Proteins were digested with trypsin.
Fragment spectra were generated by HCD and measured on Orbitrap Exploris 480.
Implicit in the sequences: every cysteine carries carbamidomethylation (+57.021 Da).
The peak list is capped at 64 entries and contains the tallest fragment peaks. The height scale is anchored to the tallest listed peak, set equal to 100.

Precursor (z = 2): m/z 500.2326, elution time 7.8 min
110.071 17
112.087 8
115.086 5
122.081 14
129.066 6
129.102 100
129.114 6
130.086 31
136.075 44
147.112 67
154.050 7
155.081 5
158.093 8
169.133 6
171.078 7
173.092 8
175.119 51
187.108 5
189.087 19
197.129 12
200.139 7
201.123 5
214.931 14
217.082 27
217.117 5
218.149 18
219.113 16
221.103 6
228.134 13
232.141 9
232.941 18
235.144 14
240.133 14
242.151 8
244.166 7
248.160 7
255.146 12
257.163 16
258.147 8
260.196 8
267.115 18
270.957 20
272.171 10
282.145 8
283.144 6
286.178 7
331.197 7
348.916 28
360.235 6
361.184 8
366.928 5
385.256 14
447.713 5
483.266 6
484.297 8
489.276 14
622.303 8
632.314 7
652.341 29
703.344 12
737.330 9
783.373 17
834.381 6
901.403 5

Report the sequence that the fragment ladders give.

Given a precursor m/z of 500.2326 and a charge of 2+, the neutral mass equals 998.451 Da.

Beginning at water plus a proton (19.018), read the y ions from the C-terminus:
y1 175.119: +156.101 = R
y2 232.141: +57.022 = G
y3 361.184: +129.043 = E
y4 489.276: +128.092 = K
y5 652.341: +163.065 = Y
y6 783.373: +131.032 = M
Whole peptide (MH+) minus the last y ion: 216.08 = a gap (could be D + T, or E + S, in either order)

The steps fix <gap 216.08>MYKEGR, where a mass stands for residues that they leave open.

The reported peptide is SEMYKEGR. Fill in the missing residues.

SE accounts for the 216.08 gap (calc. 216.075).
Calculated mass 998.449 Da; observed 998.451 Da.

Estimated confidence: 99%
Peak identities: y(1)+ (175.119), y(2)+ (232.141), y(3)+ (361.184), y(4)+ (489.276), y(5)+ (652.341), y(6)+ (783.373), b(2)+ (217.082), y(1)-NH3+ (158.093), y(7)-H2O++ (447.713), a(2)+ (189.087), imm R-NH3 (112.087), imm R (129.114), imm Y (136.075)